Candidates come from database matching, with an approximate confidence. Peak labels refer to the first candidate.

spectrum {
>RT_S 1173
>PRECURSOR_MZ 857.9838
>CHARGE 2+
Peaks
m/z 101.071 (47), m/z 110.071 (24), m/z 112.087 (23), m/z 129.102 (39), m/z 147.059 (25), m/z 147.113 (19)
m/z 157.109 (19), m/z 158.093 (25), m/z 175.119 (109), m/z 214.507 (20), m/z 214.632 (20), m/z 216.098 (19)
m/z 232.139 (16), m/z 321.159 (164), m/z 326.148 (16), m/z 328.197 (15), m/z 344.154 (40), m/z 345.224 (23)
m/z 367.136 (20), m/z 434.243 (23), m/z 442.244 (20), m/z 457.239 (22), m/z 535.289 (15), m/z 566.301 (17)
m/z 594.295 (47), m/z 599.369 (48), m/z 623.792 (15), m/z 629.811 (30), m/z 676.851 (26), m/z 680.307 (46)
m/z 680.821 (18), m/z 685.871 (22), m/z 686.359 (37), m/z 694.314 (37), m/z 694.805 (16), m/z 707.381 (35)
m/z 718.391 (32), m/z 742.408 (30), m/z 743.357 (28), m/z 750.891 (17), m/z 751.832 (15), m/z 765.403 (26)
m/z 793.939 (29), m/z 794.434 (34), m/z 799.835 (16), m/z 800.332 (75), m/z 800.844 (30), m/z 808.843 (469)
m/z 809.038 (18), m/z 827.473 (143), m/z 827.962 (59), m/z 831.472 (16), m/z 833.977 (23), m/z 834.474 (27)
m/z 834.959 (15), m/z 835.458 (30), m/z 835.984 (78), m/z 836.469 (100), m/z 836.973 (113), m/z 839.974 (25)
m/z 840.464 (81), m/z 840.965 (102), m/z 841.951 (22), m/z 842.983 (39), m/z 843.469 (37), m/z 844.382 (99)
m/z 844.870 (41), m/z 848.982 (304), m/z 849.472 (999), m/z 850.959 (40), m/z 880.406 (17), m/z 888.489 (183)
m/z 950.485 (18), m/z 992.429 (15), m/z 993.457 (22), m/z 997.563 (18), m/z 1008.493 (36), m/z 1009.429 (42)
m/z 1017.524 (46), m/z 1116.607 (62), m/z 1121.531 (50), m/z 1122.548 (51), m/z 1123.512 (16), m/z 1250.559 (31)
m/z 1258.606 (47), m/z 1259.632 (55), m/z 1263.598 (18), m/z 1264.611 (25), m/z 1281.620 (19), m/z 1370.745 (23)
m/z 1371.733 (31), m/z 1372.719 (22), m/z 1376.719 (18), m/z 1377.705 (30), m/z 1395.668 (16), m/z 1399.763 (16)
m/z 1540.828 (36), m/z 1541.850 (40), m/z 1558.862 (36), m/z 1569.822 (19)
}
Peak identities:
mz,ion
175.119,y1
232.139,y2
345.224,y3
718.391,y7
831.472,y8
888.489,y9
1017.524,y10
1116.607,y11
793.939,y16++
599.369,b6
827.473,b8
997.563,b10
1370.745,b14
685.871,b14++
742.408,b15++
1540.828,b16
157.109,y1-H2O
158.093,y1-NH3
328.197,y3-NH3
442.244,y4-NH3
1569.822,y16-NH3
434.243,b9-NH3++
848.982,prec-H2O++
849.472,prec-NH3++
112.087,imm R-NH3
794.434,y16++ M+1
Peptide: KGLGSRVEGITASNLGR - firm, 99%
Modifications: none | Elemental formula: C71H127N25O24 | Monoisotopic mass: 1713.9486 Da | Intensity explained: 43% | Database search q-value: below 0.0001 | From protein: Uncharacterized protein (Amuc_0464, B2UNJ0) | Species: Akkermansia muciniphila | Neutral mass: 1713.953 Da | Stretches of unproven order: G2-R6, T11-N14

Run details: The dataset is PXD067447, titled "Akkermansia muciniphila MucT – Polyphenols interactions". The sample originates from Akkermansia muciniphila ATCC BAA-835. Digestion of the proteins employed trypsin. Instrument used: Orbitrap Exploris 480. Fragmentation used: HCD.